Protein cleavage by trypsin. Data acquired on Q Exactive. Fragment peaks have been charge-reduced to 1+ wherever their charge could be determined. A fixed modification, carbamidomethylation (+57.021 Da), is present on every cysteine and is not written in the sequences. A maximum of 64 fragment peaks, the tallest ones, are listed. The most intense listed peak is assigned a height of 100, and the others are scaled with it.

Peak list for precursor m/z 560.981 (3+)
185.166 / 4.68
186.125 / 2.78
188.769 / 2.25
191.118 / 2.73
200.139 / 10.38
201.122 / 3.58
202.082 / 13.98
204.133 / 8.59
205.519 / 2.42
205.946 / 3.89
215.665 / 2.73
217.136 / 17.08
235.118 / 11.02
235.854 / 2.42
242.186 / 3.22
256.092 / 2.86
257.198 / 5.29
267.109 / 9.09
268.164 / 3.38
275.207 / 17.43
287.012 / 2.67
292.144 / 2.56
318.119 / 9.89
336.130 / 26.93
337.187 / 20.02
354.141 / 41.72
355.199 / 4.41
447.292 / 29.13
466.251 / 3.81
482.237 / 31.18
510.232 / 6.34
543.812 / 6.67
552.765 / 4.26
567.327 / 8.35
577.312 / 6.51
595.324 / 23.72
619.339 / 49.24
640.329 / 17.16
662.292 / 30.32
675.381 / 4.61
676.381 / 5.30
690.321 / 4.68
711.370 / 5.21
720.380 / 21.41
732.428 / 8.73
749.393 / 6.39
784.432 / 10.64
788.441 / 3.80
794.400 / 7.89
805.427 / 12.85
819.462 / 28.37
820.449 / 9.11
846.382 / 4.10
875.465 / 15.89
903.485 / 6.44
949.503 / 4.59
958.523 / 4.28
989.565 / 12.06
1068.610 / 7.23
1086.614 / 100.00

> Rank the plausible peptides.
IKSEHPGLSIGDTAKK [almost certain]

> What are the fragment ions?
y11 (1086.614), y6 (619.339), internal SEH (354.141), internal KSEH (482.237), y4 (447.292), y8 (819.462), internal SEH-H2O (336.130), b5 (595.324), y14^2+ (720.380), y2 (275.207), y10 (989.565), internal HP (235.118), y15^2+ (784.432), internal AK (200.139), internal EH (267.109), y7 (732.428), a5 (567.327), y11-H2O (1068.610), y11^2+ (543.812), b5-H2O (577.312), b7 (749.393), y2-H2O (257.198), y14-H2O^2+ (711.370), b9 (949.503), internal PGLS (355.199), b9-H2O^2+ (466.251), internal LS (201.122), internal PGL (268.164), b2 (242.186)

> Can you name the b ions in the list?
b2, b5, b7 and b9.

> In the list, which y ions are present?
y2, y4, y6, y7, y8, y10, y11, y14 and y15.

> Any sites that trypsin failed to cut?
Number missed: 2, directly after K2 and K15.